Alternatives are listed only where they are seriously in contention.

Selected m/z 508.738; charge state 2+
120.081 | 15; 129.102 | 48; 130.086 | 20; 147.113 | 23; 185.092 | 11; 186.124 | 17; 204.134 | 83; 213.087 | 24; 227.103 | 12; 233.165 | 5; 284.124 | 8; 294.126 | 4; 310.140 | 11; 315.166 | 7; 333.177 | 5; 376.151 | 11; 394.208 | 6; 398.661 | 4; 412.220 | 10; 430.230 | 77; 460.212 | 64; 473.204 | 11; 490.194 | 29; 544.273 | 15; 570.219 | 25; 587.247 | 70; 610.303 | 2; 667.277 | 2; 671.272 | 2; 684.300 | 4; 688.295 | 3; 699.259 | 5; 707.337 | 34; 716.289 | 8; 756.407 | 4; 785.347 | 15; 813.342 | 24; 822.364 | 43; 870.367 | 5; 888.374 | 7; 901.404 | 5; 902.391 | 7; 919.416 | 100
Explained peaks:
147.113: y1 +K
204.134: y2 +G
333.177: y3 +E
430.230: y4 +P
544.273: y5 +N
707.337: y6 +Y
822.364: y7 +D
919.416: y8 +P
460.212: y8^2
310.140: b3 +PPD
473.204: b4 +Y
587.247: b5 +N
684.300: b6 +P
813.342: b7 +E
870.367: b8 +G
129.102: y1-H2O
130.086: y1-NH3
186.124: y2-H2O
315.166: y3-H2O
412.220: y4-H2O
901.404: y8-H2O
902.391: y8-NH3
570.219: b5-NH3
667.277: b6-NH3
785.347: a7
185.092: int. PD-CO
213.087: int. PD
227.103: int. PE
284.124: int. PEG
376.151: int. PDY
490.194: int. PDYN
716.289: int. PDYNPE
Best candidate: PPDYNPEGK - firm, 99%
Modifications: none
Molecular formula: C45H65N11O16
Intensity explained: 93%
Source protein: X-ray repair cross-complementing protein 6 (XRCC6, P12956)
Organism: Homo sapiens
Neutral mass: 1015.461 Da
Specificity: one end was not made by the enzyme
Residues the ladder does not order: none

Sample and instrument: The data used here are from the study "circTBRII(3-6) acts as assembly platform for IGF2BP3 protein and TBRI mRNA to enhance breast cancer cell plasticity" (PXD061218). The sample derives from Homo sapiens. Experimental condition: strain: MDA-MB-231; material: cell lysate; extract: RNA pull-down with biotinylated antisense probe, on-bead tryptic digest. Proteolysis was carried out with trypsin. Fragment spectra were generated by HCD and measured on Orbitrap Exploris 480.